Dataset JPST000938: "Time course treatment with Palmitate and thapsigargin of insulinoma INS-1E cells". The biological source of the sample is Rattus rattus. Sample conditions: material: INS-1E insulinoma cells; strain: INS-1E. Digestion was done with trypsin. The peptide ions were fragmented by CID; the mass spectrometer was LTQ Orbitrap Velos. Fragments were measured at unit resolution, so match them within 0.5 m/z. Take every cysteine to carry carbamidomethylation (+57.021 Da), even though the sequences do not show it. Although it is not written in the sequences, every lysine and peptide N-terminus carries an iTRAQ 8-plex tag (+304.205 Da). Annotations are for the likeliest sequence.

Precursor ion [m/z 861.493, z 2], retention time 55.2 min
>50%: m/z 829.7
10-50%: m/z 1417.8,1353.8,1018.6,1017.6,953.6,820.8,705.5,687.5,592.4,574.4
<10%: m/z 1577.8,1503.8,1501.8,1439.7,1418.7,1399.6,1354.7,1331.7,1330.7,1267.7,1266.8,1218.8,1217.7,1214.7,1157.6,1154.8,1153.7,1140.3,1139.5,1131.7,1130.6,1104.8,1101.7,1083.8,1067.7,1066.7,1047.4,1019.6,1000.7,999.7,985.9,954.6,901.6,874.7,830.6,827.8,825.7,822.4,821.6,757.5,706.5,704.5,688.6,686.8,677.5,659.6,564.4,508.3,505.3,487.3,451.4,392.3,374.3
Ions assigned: y9 (1017.6); y10 +I (1130.6); y11 +S (1217.7); y12 +L (1330.7); b1 +S (392.3); b2 +L (505.3); b3 +S (592.4); b4 +I (705.5); b6 +PV (901.6); b8 +SL (1101.7); b2-H2O (487.3); b3-H2O (574.4); b4-H2O (687.5); a4 (677.5); b4-H2O isotope (688.6); b4 isotope (706.5); y9 isotope (1018.6); y10 isotope (1131.7); y11 isotope (1218.8); y12 isotope (1331.7)
Plausible peptides:
#1 SLSIPVSLLM(ox)GER [very strong]
Modified residues: oxidation on M10
Monoisotopic mass: 1720.9700 Da
Matched intensity: 34%
Bonds covered: 6 of 12
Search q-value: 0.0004
Residues the ladder does not order: P5-V6, S7-L8, L9-R13